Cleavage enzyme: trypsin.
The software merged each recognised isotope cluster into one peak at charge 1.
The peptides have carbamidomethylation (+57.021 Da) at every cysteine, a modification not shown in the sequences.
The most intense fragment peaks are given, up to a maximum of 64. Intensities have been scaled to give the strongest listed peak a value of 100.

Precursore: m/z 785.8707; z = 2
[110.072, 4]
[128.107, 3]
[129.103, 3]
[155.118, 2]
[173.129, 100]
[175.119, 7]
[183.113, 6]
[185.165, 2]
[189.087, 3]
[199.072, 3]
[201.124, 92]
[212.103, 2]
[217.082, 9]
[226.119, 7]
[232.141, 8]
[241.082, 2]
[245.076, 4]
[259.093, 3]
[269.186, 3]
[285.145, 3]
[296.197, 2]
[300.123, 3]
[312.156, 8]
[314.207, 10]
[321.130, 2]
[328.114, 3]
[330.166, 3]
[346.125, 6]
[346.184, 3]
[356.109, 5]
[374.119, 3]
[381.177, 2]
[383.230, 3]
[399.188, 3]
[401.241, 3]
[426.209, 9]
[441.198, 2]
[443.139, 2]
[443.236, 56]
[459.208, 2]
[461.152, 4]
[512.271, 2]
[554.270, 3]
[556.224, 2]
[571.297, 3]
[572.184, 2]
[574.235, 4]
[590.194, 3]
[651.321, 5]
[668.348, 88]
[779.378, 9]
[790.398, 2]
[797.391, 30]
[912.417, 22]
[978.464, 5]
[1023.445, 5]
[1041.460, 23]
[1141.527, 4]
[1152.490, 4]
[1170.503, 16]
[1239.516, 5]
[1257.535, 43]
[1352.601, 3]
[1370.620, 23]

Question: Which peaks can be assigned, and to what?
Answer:
175.119	y(1)
232.141	y(2)
346.184	y(3)
443.236	y(4)
571.297	y(5)
668.348	y(6)
797.391	y(7)
912.417	y(8)
1041.460	y(9)
1170.503	y(10)
1257.535	y(11)
1370.620	y(12)
201.124	b(2)
314.207	b(3)
401.241	b(4)
426.209	y(4)-NH3
554.270	y(5)-NH3
651.321	y(6)-NH3
779.378	y(7)-H2O
1023.445	y(9)-H2O
1152.490	y(10)-H2O
1239.516	y(11)-H2O
1352.601	y(12)-H2O
183.113	b(2)-H2O
296.197	b(3)-H2O
383.230	b(4)-H2O
512.271	b(5)-H2O
173.129	a(2)
189.087	int SE-CO
199.072	int SE-H2O
212.103	int PN
217.082	int SE
226.119	int PQ
241.082	int EE-H2O
245.076	int ED
259.093	int EE
312.156	int LSE-H2O
328.114	int SEE-H2O
330.166	int LSE
346.125	int SEE
356.109	int EED-H2O
374.119	int EED
459.208	int LSEE
461.152	int SEED

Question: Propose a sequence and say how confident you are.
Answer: TVLSEEDEPQPNGR [99%]

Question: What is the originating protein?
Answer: long-chain-fatty-acid--CoA ligase (LOC118273647, A0A9R0EMY8, Spodoptera frugiperda), residues 115 to 128 (shared; other genes: 2).

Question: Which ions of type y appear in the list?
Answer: y1, y2, y3, y4, y5, y6, y7, y8, y9, y10, y11 and y12.

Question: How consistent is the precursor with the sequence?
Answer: The expected m/z is 785.8708, making the error -0.1 ppm.